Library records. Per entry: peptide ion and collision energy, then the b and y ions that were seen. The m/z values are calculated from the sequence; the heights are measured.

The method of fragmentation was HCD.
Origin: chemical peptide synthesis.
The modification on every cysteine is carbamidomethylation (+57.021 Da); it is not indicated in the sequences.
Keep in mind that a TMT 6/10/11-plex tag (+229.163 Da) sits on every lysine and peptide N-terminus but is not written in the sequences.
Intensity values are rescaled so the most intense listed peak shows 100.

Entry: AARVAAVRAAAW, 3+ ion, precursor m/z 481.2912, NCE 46
205.0972: 100 y1,
264.6764: 69 b3^2,
276.1343: 29 y2,
301.2073: 69 b1,
314.2106: 4 b4^2,
349.7292: 19 b5^2,
372.2444: 79 b2,
385.2477: 85 b6^2,
434.7820: 42 b7^2,
512.8325: 4 b8^2,
548.3511: 4 b9^2,
571.3331: 4 y11^2,
574.3096: 8 y5,
673.3780: 17 y6,
698.4510: 4 b5,
744.4152: 29 y7,
769.4882: 10 b6,
815.4523: 40 y8,
868.5566: 8 b7,
914.5207: 19 y9

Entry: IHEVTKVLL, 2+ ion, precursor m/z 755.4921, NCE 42
245.1860: 2 y2,
343.2543: 100 b1,
344.2544: 8 y3,
480.3132: 50 b2,
583.8685: 48 b6^2,
584.3686: 23 y8^2,
609.3558: 84 b3,
633.4027: 17 b7^2,
689.9448: 7 b8^2,
701.5123: 16 y4,
708.4242: 34 b4,
802.5599: 20 y5,
809.4719: 14 b5,
901.6284: 17 y6,
1030.6710: 13 y7,
1167.7299: 14 y8

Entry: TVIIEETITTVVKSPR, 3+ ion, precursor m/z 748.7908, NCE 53
175.1190: 16 y1,
272.1717: 20 y2,
331.2179: 77 b1,
359.2037: 8 y3,
430.2863: 100 b2,
543.3704: 95 b3,
656.4544: 33 b4,
716.4617: 4 y4,
785.4970: 24 b5,
815.5300: 3 y5,
914.5396: 10 b6,
1116.6938: 3 y8

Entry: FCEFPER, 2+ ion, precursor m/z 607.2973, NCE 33
175.1190: 100 y1,
377.2386: 21 b1,
401.2143: 18 y3,
537.2693: 18 b2,
548.2827: 61 y4,
666.3119: 98 b3,
677.3253: 7 y5,
813.3802: 81 b4,
837.3560: 24 y6,
910.4330: 3 b5,
1039.4756: 39 b6

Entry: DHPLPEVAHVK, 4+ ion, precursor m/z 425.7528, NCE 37
241.6317: 12 b2^2,
290.1581: 7 b3^2,
306.7052: 22 y3^2,
336.8728: 2 y7^3,
342.2237: 8 y4^2,
345.1971: 42 b1,
346.7001: 6 b4^2,
376.2757: 51 y1,
391.7579: 6 y5^2,
456.2792: 6 y6^2,
459.7478: 5 b6^2,
475.3441: 49 y2,
482.2561: 100 b2,
504.8056: 22 y7^2,
509.2820: 1 b7^2,
579.3088: 3 b3,
612.4031: 25 y3,
683.4402: 19 y4,
692.3929: 13 b4,
782.5086: 6 y5,
911.5512: 2 y6

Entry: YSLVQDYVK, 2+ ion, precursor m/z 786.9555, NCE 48
376.2757: 46 y1,
393.2336: 60 b1,
475.3441: 14 y2,
480.2656: 100 b2,
593.3496: 45 b3,
638.4075: 15 y3,
692.4180: 16 b4,
753.4344: 4 y4,
820.4766: 4 b5,
881.4930: 2 y5,
935.5035: 14 b6,
980.5614: 1 y6

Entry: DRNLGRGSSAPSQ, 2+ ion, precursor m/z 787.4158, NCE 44
147.0764: 72 y1,
234.1084: 96 y2,
331.1612: 100 y3,
345.1971: 66 b1,
402.1983: 11 y4,
471.2776: 11 b6^2,
499.7883: 8 b7^2,
501.2982: 25 b2,
543.3043: 11 b8^2,
586.8203: 14 b9^2,
615.3209: 46 y12^2,
714.3813: 19 b12^2,
728.4252: 8 b4,
785.4467: 17 b5,
789.3849: 8 y8,
846.4064: 13 y9,
959.4905: 9 y10,
1073.5334: 11 y11

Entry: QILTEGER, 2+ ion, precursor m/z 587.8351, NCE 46
175.1190: 100 y1,
304.1616: 3 y2,
358.2288: 71 b1,
361.1830: 26 y3,
471.3128: 44 b2,
490.2256: 5 y4,
584.3969: 19 b3,
591.2733: 7 y5,
685.4446: 7 b4,
704.3574: 6 y6,
814.4872: 4 b5,
817.4414: 6 y7,
871.5087: 3 b6

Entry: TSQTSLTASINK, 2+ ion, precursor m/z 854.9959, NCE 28
331.2179: 75 b1,
376.2757: 77 y1,
418.2499: 34 b2,
490.3187: 82 y2,
546.3085: 65 b3,
603.4027: 29 y3,
647.3562: 42 b4,
690.4348: 69 y4,
734.3882: 49 b5,
761.4719: 49 y5,
847.4723: 78 b6,
862.5195: 100 y6,
948.5200: 38 b7,
975.6036: 25 y7,
1019.5571: 31 b8,
1062.6356: 38 y8,
1106.5891: 28 b9,
1163.6833: 32 y9,
1219.6731: 20 b10,
1291.7419: 9 y10,
1333.7161: 17 b11,
1378.7739: 26 y11

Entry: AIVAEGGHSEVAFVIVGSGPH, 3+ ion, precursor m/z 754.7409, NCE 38
156.0768: 100 y1,
253.1295: 46 y2,
301.2073: 16 b1,
310.1510: 28 y3,
397.1830: 20 y4,
414.2914: 21 b2,
454.2045: 42 y5,
482.7743: 42 b8^2,
513.3598: 27 b3,
526.2903: 46 b9^2,
553.2729: 30 y6,
584.3969: 23 b4,
590.8116: 52 b10^2,
640.3458: 37 b11^2,
666.3569: 15 y7,
675.8644: 43 b12^2,
713.4395: 22 b5,
749.3986: 12 b13^2,
765.4254: 8 y8,
770.4610: 20 b6,
798.9328: 4 b14^2,
827.4824: 63 b7,
855.4749: 2 b15^2,
912.4938: 8 y9,
964.5413: 3 b8,
983.5309: 7 y10,
1082.5994: 3 y11,
1211.6418: 2 y12,
1298.6740: 3 y13

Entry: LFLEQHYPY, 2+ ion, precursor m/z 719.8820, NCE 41
182.0812: 3 y1,
279.1339: 84 y2,
343.2543: 58 b1,
442.1973: 3 y3,
490.3227: 82 b2,
499.2870: 4 b6^2,
603.4067: 63 b3,
732.4493: 100 b4,
860.5079: 68 b5,
997.5668: 3 b6

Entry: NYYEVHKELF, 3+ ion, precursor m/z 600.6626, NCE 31
166.0863: 4 y1,
344.2131: 4 b1,
451.7685: 25 y5^2,
501.3027: 10 y6^2,
507.2765: 27 b2,
518.2585: 21 b6^2,
670.3398: 23 b3,
696.8875: 6 b7^2,
728.8873: 2 y9^2,
761.4088: 6 b8^2,
765.4708: 44 y4,
799.3824: 100 b4,
898.4508: 64 b5,
902.5297: 32 y5,
1001.5981: 6 y6,
1035.5098: 2 b6,
1130.6407: 1 y7